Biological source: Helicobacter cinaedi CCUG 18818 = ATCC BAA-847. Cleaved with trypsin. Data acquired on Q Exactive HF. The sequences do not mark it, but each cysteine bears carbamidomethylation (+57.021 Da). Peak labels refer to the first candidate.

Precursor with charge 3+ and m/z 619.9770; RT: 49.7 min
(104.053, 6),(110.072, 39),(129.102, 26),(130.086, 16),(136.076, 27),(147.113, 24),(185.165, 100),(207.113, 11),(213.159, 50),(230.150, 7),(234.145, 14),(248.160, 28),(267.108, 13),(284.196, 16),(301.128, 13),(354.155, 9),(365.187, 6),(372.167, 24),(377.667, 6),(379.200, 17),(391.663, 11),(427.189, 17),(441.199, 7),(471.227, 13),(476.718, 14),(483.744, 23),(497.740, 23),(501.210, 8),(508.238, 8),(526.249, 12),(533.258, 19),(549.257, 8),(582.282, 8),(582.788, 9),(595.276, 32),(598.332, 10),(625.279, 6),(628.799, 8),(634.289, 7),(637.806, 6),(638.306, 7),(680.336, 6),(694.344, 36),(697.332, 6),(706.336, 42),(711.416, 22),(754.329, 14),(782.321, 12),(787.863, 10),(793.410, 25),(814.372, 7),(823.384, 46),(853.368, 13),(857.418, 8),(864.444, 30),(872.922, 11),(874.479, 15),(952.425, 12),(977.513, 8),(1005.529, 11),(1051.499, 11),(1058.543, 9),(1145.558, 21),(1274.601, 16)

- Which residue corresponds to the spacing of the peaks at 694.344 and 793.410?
  The match is valine (V): gap 99.066, residue mass 99.068.

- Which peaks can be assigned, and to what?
  185.165 a2 | 213.159 b2 | 823.384 y15^2 | 706.336 y13^2 | 110.072 imm. H | 694.344 y6 | 595.276 y5 | 864.444 y8 | 248.160 y2 | 136.076 imm. Y | 129.102 y1-H2O | 793.410 y7 | 147.113 y1 | 372.167 AYH internal | 497.740 b9^2 | 1145.558 y11 | 533.258 b10^2 | 379.200 y3 | 284.196 b3 | 1274.601 y12 | 130.086 y1-NH3 | 267.108 HE internal | 301.128 YH internal | 872.922 y16^2 | 787.863 y14^2 | 582.788 b11^2 | 508.238 y4 | 501.210 AYHE internal | 549.257 y15^3 | 628.799 y12-H2O^2 | 582.282 y16^3 | 857.418 b8 | 230.150 y2-H2O | 814.372 y15-H2O^2 | 638.306 y12^2+i | 697.332 y13-H2O^2 | 104.053 imm. M | 637.806 y12^2

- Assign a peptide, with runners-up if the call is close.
  1. IVAYHESGHAVVSEMTK | 99%